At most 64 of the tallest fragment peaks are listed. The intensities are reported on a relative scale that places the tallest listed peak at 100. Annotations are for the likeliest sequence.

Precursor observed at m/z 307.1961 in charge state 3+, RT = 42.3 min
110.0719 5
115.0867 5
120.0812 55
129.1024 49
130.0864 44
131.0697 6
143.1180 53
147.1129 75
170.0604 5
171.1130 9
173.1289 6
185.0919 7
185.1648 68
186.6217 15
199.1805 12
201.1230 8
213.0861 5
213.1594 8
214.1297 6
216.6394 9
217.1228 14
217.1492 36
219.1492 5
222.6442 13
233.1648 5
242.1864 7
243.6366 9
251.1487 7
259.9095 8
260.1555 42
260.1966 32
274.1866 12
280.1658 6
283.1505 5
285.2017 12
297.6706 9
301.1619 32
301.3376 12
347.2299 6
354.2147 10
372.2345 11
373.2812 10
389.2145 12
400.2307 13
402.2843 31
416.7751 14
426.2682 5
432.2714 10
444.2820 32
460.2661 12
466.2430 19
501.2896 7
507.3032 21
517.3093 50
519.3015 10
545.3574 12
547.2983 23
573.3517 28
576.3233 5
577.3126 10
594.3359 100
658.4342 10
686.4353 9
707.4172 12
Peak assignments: 147.1129 is y1, 120.0812 is immonium F, 129.1024 is y1-H2O, 130.0864 is y1-NH3, 301.1619 is b3, 260.1966 is y2, 547.2983 is b5, 416.7751 is y7++, 400.2307 is b4, 460.2661 is GRVF internal, 372.2345 is a4, 519.3015 is a5, 373.2812 is y3, 242.1864 is y2-H2O, 283.1505 is b3-H2O
Proposed peptide: SGRVFIIK (high)
PTMs: none
Molecular formula: C43H74N12O10
Theoretical neutral mass: 918.5651 Da
Mass error: +1.5 ppm
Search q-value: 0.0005
Source protein: YTH domain-containing family protein 1 (Ythdf1, P59326)
Location: 388-395
Observed mass: 918.566 Da

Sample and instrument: Source organism: Mus musculus. Sample details: strain: C57BL/10J; extract: SDS lysate, MED FASP LysC and trypsin digest. Protein cleavage by trypsin. The instrument in this experiment was Q Exactive HF; ions were fragmented by HCD.